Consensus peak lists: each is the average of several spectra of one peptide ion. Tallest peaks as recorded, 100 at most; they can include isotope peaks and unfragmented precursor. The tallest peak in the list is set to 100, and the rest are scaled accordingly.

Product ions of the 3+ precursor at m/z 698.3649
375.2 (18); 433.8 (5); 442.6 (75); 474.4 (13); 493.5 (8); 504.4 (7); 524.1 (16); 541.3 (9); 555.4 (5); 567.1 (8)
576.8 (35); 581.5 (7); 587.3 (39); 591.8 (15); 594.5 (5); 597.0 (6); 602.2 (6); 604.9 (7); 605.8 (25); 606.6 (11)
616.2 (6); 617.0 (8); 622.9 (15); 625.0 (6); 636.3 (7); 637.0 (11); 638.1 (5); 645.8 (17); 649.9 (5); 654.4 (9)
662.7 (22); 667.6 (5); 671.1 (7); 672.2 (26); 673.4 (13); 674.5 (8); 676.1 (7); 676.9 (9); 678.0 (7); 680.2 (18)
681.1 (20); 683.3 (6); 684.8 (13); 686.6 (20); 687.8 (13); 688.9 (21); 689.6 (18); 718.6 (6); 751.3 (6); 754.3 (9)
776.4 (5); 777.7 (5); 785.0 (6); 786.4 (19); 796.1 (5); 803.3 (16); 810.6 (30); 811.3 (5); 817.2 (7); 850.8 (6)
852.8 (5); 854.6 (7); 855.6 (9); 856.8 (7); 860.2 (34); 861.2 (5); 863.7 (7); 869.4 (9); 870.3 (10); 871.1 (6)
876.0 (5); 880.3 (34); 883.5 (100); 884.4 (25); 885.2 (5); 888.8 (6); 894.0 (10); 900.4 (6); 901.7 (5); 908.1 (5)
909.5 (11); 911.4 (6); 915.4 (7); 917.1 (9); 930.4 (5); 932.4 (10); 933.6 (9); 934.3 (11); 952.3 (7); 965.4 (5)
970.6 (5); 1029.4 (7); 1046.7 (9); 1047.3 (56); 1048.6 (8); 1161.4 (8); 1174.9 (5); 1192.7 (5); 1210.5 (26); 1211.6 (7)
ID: IFNESVLEDYPAQLVVEK
P(correct): 0.99
Molecular formula: C96H149N21O31
Calculated monoisotopic mass: 2092.0728 Da
Peak annotations:
ion	m/z
y3	375.2
b9++ or y9++	524.1
y5	587.3
b10++	605.8
y11++	645.8
b11++	654.4
b6-H2O	672.2
b13++	754.3
y7	786.4
b7	803.3
b14++	810.6
y15++ or b15++	860.2
y8	883.5
y8 iso1	884.4
b16++	909.5
b8-NH3	915.4
y16++	917.1
b8	932.4
b9	1047.3
b10	1210.5
b10 iso1	1211.6

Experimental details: The sample derives from Schizosaccharomyces pombe. Fragmentation: CID. MS2 resolution: low (0.5 m/z tolerance).